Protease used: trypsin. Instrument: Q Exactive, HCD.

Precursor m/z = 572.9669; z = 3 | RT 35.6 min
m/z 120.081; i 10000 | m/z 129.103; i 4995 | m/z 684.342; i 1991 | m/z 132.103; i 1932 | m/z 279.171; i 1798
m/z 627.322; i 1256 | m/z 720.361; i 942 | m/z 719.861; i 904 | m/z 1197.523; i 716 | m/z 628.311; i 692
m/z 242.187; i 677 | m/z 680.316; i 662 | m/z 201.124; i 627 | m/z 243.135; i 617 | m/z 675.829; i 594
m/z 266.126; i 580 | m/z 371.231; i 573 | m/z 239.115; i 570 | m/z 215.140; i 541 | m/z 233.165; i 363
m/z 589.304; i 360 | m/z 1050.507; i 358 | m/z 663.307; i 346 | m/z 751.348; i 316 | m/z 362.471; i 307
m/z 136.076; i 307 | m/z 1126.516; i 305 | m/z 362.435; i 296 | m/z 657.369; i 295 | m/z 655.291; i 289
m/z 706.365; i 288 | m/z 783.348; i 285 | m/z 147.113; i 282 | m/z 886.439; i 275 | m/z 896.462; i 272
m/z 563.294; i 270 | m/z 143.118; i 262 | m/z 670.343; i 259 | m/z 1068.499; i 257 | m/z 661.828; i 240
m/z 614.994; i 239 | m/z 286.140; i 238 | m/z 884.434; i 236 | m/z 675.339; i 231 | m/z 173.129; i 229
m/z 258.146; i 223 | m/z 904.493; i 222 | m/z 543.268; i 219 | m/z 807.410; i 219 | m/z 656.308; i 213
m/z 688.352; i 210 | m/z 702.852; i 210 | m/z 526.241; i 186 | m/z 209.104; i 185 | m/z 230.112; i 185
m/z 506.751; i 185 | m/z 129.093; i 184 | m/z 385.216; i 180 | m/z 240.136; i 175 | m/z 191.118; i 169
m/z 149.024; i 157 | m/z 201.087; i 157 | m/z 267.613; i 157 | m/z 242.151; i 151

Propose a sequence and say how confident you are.
#1 IKESMVAHQTQNAFL: 99%

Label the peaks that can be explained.
120.081 -> immonium F | 132.103 -> y1 | 209.104 -> int. AH | 230.112 -> int. QT | 240.136 -> int. KE-H2O | 242.187 -> b2 | 258.146 -> int. KE | 266.126 -> int. HQ | 279.171 -> y2 | 371.231 -> b3 | 506.751 -> y9-NH3^2 | 563.294 -> b10^2 | 589.304 -> b5 | 627.322 -> b11^2 | 675.829 -> b12-NH3^2 | 684.342 -> b12^2 | 719.861 -> b13^2 | 720.361 -> b13^2 13C | 896.462 -> b8